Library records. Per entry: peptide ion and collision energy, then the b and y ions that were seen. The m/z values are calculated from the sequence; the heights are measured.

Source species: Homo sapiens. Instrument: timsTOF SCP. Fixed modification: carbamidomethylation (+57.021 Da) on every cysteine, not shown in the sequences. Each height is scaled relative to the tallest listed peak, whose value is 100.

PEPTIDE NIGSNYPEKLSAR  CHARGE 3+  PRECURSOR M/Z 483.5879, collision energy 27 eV
246.1561, 34 = y2
285.1557, 21 = b3
333.1881, 24 = y3
400.7349, 45 = y7²⁺
446.2722, 100 = y4
482.2665, 54 = y8²⁺
574.3671, 17 = y5
582.8040, 19 = y10²⁺
602.3038, 32 = b11²⁺
611.3148, 67 = y11²⁺
703.4097, 54 = y6
800.4625, 79 = y7
963.5258, 10 = y8
1077.5687, 25 = y9

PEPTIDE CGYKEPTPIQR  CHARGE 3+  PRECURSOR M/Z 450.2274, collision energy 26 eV
218.0594, 13 = b2
257.1608, 50 = y4²⁺
303.1775, 51 = y2
319.6338, 20 = b5²⁺
356.2110, 8 = y6²⁺
368.1602, 19 = b6²⁺
381.1227, 32 = b3
416.2616, 36 = y3
418.6840, 32 = b7²⁺
467.2104, 40 = b8²⁺
484.7798, 24 = y8²⁺
513.3143, 100 = y4
614.3621, 18 = y5
638.2603, 26 = b5
711.4148, 20 = y6
968.5524, 18 = y8

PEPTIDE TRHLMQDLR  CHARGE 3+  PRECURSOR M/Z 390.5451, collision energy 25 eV
258.1561, 58 = b2
288.2030, 100 = y2
320.1734, 32 = b5²⁺
388.2102, 40 = y6²⁺
395.2150, 83 = b3
403.2299, 49 = y3
441.7162, 11 = b7²⁺
498.2582, 6 = b8²⁺
508.2990, 48 = b4
531.2885, 72 = y4
534.7902, 44 = y8²⁺
639.3395, 22 = b5
662.3290, 27 = y5
767.3981, 21 = b6
775.4131, 27 = y6